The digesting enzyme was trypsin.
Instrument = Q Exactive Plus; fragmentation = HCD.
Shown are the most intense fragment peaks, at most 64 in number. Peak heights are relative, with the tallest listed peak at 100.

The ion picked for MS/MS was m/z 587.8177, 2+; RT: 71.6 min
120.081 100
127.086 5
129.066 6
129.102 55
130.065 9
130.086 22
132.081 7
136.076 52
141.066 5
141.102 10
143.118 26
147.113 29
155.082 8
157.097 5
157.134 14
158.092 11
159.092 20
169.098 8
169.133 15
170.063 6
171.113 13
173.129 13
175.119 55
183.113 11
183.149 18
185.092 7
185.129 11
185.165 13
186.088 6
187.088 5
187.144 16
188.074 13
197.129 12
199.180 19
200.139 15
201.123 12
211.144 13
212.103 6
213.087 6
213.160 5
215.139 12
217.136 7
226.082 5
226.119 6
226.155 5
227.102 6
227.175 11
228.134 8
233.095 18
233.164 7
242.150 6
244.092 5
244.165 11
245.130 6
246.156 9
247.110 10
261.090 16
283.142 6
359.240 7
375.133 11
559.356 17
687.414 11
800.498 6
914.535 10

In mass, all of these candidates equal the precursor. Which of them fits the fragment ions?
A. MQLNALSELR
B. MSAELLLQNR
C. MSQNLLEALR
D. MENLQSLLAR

Select D (MENLQSLLAR). The number of matched b and y ions is 1 for A, 1 for B, 2 for C and 9 for D.

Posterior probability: 0.99
Fragment annotation: 175.119 is y_1+ | 233.095 is a_2+ | 559.356 is y_5+ | 261.090 is b_2+ | 375.133 is b_3+ | 687.414 is y_6+ | 158.092 is y_1-NH3+ | 914.535 is y_8+ | 246.156 is y_2+ | 359.240 is y_3+ | 800.498 is y_7+